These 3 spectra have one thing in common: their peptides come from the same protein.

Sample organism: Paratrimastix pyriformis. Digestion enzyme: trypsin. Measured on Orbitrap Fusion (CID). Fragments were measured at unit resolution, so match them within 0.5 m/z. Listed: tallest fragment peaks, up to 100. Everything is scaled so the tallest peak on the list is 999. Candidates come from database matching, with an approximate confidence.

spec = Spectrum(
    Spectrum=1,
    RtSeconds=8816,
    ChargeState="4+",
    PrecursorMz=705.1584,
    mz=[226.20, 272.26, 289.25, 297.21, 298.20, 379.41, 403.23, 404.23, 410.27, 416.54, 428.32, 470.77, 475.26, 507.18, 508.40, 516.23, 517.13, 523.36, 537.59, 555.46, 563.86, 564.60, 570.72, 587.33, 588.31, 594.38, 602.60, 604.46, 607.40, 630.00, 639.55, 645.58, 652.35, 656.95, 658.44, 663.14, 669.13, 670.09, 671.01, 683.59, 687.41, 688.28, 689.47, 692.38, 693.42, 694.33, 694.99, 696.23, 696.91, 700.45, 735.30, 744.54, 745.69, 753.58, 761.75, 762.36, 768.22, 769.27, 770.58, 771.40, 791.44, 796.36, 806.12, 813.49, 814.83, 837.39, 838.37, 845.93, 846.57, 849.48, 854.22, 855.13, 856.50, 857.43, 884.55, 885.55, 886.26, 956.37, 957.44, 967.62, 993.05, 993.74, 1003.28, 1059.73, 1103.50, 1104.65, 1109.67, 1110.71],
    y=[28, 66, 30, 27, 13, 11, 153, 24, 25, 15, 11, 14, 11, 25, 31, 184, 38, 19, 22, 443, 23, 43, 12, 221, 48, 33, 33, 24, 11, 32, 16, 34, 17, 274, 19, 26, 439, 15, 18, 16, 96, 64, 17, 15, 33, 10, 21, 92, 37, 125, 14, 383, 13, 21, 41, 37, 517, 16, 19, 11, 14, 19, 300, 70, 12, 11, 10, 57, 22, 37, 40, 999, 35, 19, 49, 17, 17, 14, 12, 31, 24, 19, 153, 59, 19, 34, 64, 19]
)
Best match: [TMT6plex]-AYSPSYGK[TMT6plex]PLSVPQAIIALMPR - confident, 99%
Peak labels: y2 = 272.26, y3 = 403.23, y3+i = 404.23, y4 = 516.23, y4+i = 517.13, y10^2 = 555.46, y5 = 587.33, y5+i = 588.31, b8^2 = 656.95, y6 = 700.45, y14^2 = 753.58, y7 = 813.49, b12^2 = 855.13, y8 = 884.55, y8+i = 885.55, b14^2 = 967.62, b15^2 = 1003.28, b16^2 = 1059.73, y10 = 1109.67, y10+i = 1110.71

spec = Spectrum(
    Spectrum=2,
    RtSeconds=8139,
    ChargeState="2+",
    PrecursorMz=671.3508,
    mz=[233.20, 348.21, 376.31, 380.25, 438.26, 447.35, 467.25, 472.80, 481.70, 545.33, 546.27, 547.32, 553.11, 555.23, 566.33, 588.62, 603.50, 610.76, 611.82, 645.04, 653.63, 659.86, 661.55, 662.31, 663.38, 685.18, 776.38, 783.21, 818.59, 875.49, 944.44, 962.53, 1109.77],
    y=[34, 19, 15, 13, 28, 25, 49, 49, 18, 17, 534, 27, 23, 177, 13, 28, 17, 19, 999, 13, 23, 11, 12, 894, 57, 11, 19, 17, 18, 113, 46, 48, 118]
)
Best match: [TMT6plex]-ETANMVSFLT - confident, 99%
Peak labels: y2 = 233.20, y3 = 380.25, y4 = 467.25, parent-H2O^2 = 662.31, b5 = 776.38, b6 = 875.49, b7-H2O = 944.44, b7 = 962.53, b8 = 1109.77

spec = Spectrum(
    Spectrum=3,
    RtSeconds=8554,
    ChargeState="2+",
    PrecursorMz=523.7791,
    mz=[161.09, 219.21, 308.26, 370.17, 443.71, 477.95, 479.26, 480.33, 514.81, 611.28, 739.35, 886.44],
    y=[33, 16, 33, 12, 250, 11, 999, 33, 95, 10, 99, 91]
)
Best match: [TMT6plex]-FSFQFAA - confident, 99%
Peak labels: y2 = 161.09, y3 = 308.26, parent-H2O^2 = 514.81, b3 = 611.28, b4 = 739.35, b5 = 886.44

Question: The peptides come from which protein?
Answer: ornithine carbamoyltransferase (PAPYR_676, M4QW99).

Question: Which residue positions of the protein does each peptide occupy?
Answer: FSFQFAA (91-97), ETANMVSFLT (122-131), AYSPSYGKPLSVPQAIIALMPR (211-232).

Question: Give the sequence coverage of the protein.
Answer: Sequence coverage is 9% (39 of 412 residues).